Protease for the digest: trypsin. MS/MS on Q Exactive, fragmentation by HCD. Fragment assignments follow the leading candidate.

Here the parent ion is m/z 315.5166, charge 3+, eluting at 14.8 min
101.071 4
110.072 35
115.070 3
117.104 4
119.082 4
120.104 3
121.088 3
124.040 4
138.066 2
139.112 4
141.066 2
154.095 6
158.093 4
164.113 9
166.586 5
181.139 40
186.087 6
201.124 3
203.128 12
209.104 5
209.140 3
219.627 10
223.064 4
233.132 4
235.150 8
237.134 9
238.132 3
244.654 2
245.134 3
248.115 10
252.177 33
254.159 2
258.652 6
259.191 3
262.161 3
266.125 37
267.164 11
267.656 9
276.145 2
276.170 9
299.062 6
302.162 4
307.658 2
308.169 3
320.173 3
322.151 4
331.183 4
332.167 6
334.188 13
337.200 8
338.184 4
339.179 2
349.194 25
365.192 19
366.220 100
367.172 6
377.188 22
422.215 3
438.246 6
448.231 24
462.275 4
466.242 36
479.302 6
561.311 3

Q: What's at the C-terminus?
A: R = arginine.

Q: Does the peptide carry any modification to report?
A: Yes, as follows: a heavy SILAC label on R9.

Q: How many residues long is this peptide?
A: 9 amino acid residues.

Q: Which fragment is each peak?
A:
* 181.139 = y1
* 252.177 = y2
* 366.220 = y3
* 479.302 = y4
* 266.125 = b3
* 365.192 = b4
* 466.242 = b5
* 164.113 = y1-17
* 235.150 = y2-17
* 349.194 = y3-17
* 462.275 = y4-17
* 248.115 = b3-18
* 448.231 = b5-18
* 561.311 = b6-18
* 338.184 = b7-18^2+
* 101.071 = a2
* 238.132 = a3
* 337.200 = a4
* 438.246 = a5
* 158.093 = int(NA-28)
* 186.087 = int(NA)
* 201.124 = int(VT)
* 209.104 = int(AH)
* 209.140 = int(HV-28)
* 237.134 = int(HV)
* 110.072 = imm. H

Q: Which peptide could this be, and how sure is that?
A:
- GAHVTINAR[Label:13C(6)] (prob. 0.99)

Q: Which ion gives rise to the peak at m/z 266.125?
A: The identity of the m/z 266.125 peak is b3: the first 3 residues (GAH), charge 1+.

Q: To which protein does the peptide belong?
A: Drebrin-like protein (DBNL, Q9UJU6), residues 110 to 118.

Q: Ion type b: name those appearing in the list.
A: b3, b4 and b5.